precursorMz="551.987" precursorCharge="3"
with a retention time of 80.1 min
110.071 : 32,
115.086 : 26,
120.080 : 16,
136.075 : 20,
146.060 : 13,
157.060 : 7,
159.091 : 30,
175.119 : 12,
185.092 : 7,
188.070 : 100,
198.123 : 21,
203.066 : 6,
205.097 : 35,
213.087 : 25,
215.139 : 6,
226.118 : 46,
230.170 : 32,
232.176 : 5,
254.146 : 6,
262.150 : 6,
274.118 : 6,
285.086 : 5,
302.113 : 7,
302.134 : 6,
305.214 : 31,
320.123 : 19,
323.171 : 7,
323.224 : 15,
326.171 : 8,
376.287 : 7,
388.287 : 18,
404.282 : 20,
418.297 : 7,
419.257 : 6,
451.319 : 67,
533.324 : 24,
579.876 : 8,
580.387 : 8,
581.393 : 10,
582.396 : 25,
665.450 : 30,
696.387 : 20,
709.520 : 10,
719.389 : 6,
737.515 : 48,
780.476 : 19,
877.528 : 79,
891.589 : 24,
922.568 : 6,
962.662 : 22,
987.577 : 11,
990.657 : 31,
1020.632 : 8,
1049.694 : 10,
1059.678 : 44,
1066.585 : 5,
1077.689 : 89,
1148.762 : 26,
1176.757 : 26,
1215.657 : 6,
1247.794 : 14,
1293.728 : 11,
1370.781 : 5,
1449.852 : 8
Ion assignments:
- 205.097: y1
- 320.123: y2
- 737.515: b1
- 891.589: b3
- 990.657: b4
- 1077.689: b5
- 1176.757: b6
- 1247.794: b7
- 1449.852: b9
- 302.113: y2-H2O
- 1059.678: b5-H2O
- 579.876: b6-H2O(2+)
- 709.520: a1
- 962.662: a4
- 1049.694: a5
- 1148.762: a6
- 159.091: Imm-W
- 305.214: intact tag
Best hit: [TMTpro]-K[TMTpro]PGVSVASDW
Match probability: 0.99
Calculated mass: 1652.9383 Da; Share of listed intensity explained: 37%; Backbone bonds with an ion: 8 of 9; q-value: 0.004; Taxon: Mus musculus; Peptide ends: one end was not made by the enzyme; Order not fixed by the main ion series: P2-G3

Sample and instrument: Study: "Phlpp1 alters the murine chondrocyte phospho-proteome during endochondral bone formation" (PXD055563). The sample originates from Mus musculus. The proteins underwent trypsin digestion. Run on Orbitrap Fusion Lumos.